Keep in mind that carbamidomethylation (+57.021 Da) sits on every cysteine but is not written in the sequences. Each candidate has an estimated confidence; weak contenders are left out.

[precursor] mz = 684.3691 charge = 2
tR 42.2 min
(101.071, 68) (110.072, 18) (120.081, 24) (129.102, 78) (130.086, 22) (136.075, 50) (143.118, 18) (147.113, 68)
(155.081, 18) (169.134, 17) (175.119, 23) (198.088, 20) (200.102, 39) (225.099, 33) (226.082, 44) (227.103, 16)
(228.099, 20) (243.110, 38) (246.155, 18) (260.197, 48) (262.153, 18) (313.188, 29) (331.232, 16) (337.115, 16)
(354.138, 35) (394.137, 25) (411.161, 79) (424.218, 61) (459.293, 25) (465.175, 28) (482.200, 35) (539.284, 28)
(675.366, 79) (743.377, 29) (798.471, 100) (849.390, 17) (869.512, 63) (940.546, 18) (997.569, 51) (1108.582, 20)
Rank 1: QNQGAAPEIQALK, 99%
PTMs: none
Mass error: +2.3 ppm
Explained intensity: 70%
Bond coverage: 9 of 12
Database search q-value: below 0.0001
Protein match: Protein Hook homolog 3 (Hook3, Q8BUK6)
Position in protein: 622-634
Organism: Mus musculus
Precursor neutral mass: 1366.724 Da
Order taken from the database: Q1-N2, P7-I9
Ions assigned: 147.113 y1, 260.197 y2, 331.232 y3, 459.293 y4, 798.471 y7, 869.512 y8, 940.546 y9, 997.569 y10, 243.110 b2, 129.102 y1-H2O, 130.086 y1-NH3, 225.099 b2-H2O, 226.082 b2-NH3, 354.138 b3-NH3, 411.161 b4-NH3, 482.200 b5-NH3, 101.071 a1, 675.366 precursor-H2O++, 200.102 internal QA, 227.103 internal PE, 313.188 internal IQA, 539.284 internal PEIQA

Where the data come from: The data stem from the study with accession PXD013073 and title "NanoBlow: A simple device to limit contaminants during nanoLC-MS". The sample material stems from Mus musculus. Recorded for this sample: material: brain tryptic digest; dose: 100 ng peptide injected. Protein cleavage by trypsin. Measured on Q Exactive (HCD).